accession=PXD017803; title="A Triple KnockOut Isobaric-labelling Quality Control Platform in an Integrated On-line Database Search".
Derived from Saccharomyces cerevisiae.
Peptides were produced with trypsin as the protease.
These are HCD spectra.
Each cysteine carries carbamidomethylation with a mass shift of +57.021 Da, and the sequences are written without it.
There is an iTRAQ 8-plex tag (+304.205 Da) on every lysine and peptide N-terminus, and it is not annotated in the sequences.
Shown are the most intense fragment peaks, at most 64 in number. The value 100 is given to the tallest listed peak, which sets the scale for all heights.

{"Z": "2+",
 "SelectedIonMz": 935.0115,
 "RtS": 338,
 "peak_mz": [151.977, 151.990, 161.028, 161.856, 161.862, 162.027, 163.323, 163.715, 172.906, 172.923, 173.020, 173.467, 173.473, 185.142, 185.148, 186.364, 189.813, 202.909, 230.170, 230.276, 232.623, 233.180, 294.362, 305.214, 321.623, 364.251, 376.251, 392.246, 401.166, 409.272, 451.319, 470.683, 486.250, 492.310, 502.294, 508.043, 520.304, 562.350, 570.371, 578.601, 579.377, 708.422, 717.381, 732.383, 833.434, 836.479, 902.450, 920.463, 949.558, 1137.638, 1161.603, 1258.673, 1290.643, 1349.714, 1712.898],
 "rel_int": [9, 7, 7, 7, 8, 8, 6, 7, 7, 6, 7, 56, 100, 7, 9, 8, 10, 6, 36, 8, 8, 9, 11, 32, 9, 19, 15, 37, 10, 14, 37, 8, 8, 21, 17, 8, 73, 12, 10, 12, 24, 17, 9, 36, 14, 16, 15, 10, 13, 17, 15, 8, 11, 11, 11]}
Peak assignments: 520.304 b2, 392.246 b1, 451.319 y1, 732.383 b4, 305.214 tag ion, 579.377 y2, 492.310 a2, 364.251 a1, 502.294 b2-18, 1137.638 y7, 708.422 y3, 836.479 y4, 902.450 b6-18, 1161.603 b8, 833.434 b5, 949.558 y5, 562.350 y2-17, 1349.714 y9, 1290.643 b9, 401.166 internal PDTS, 920.463 b6
Top hit: SQPDTSLQEQK (confident, 99%)
Chemical formula: C65[13C]14H133N21[15N]2O28 | Cleavages seen: 9 of 10 | Protein match: Cell wall assembly regulator SMI1 (SMI1, P32566) | Location: 350-360 | Observed mass: 1868.008 Da | Order taken from the database: P3-D4